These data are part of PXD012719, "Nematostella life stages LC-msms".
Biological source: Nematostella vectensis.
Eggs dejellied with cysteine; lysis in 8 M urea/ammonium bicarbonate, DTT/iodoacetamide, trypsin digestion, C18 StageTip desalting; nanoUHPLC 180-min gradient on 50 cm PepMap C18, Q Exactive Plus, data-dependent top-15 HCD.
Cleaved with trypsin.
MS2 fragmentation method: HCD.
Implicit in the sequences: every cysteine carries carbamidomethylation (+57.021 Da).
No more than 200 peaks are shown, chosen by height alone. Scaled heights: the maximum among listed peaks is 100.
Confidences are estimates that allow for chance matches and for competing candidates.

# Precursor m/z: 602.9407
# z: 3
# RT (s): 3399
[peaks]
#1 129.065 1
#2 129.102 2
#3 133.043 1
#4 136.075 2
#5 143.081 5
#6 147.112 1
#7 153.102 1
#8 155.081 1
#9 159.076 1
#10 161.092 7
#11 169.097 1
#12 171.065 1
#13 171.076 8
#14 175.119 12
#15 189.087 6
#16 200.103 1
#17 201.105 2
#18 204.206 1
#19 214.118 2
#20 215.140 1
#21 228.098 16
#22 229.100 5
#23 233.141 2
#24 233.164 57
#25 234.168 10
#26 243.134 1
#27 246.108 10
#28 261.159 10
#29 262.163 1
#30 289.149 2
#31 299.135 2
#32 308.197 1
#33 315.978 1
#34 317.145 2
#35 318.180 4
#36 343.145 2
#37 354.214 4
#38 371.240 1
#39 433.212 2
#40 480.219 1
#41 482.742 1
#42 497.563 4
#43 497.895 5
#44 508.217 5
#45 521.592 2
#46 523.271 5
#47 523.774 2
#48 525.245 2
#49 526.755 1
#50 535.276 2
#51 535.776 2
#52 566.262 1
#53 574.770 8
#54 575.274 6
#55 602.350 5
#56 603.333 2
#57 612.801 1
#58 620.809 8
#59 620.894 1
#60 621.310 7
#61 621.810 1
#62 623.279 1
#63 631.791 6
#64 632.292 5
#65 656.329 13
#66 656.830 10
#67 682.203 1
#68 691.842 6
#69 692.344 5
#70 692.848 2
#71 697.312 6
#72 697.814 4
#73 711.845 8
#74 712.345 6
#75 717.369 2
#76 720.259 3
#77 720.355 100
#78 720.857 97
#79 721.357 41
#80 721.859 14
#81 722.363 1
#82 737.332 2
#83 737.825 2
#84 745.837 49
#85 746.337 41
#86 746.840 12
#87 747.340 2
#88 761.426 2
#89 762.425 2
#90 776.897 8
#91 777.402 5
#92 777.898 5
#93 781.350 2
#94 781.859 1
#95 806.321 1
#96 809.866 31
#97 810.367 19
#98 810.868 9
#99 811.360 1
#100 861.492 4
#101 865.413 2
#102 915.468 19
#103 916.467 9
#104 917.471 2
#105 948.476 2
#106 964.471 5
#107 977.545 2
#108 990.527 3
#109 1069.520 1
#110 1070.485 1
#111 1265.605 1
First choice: STGAPMNPADEEEFRR
Estimated confidence: 0.99
Modifications: none; Mass error: +0.0 ppm; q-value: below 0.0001; Protein: DNA replication licensing factor MCM5 (NEMVEDRAFT_v1g238608, A7RIT1); Residues: 305-320; Neutral mass: 1805.800 Da
Fragment ions:
161.092: a2
171.076: b2-H2O
175.119: y1
189.087: b2
228.098: b3-H2O
229.100: b3-H2O M+1
246.108: b3
289.149: a4
299.135: b4-H2O
317.145: b4
343.145: int PMN
433.212: y6++
566.262: y9-NH3++
574.770: y9++
575.274: y9++ M+1
623.279: y10-NH3++
631.791: y10++
632.292: y10++ M+1
697.312: y11++
697.814: y11++ M+1
745.837: y12++
746.337: y12++ M+1
746.840: y12++ M+2
747.340: y12++ M+3
781.350: y13++
781.859: y13++ M+1
809.866: y14++
810.367: y14++ M+1
810.868: y14++ M+2
865.413: y6